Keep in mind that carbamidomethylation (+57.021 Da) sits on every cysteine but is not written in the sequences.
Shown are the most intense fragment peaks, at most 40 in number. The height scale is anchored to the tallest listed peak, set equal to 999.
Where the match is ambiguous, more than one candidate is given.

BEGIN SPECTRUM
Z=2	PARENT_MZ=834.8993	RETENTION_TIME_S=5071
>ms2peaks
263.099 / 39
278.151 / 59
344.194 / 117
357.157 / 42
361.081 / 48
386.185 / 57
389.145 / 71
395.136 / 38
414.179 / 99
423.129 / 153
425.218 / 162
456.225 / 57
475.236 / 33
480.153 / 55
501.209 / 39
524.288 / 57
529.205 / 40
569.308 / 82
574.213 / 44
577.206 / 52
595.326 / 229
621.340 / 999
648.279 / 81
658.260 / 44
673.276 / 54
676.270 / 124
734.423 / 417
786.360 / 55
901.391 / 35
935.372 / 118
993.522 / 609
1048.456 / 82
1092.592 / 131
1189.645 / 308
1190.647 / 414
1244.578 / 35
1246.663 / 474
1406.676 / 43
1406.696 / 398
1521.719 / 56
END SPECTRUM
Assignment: FDCGPVCVLPVFMK (0.99)
Share of listed intensity explained: 92% | Cleavages seen: 11 of 13 | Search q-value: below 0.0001
Peak assignments: y2 at 278.151 | y3 at 425.218 | y4 at 524.288 | y5 at 621.340 | y6 at 734.423 | y8 at 993.522 | y9 at 1092.592 | y10 at 1189.645 | y10^2 at 595.326 | y11 at 1246.663 | y12 at 1406.696 | y13 at 1521.719 | b2 at 263.099 | b3 at 423.129 | b4 at 480.153 | b5 at 577.206 | b6 at 676.270 | b8 at 935.372 | b9 at 1048.456 | b11 at 1244.578 | b6-H2O at 658.260 | a3 at 395.136 | a6 at 648.279 | PVF internal at 344.194 | PVC internal at 357.157 | CGPV internal at 414.179 | PVCV internal at 456.225 | PVFM internal at 475.236 | PVCVL internal at 569.308 | y10 iso1 at 1190.647

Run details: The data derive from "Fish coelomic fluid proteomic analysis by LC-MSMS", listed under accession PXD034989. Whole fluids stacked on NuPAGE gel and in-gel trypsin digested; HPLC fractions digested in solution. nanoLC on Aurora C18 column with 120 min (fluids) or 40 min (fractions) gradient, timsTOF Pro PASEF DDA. The protein sample was treated with trypsin for digestion. The measurements were made on timsTOF Pro.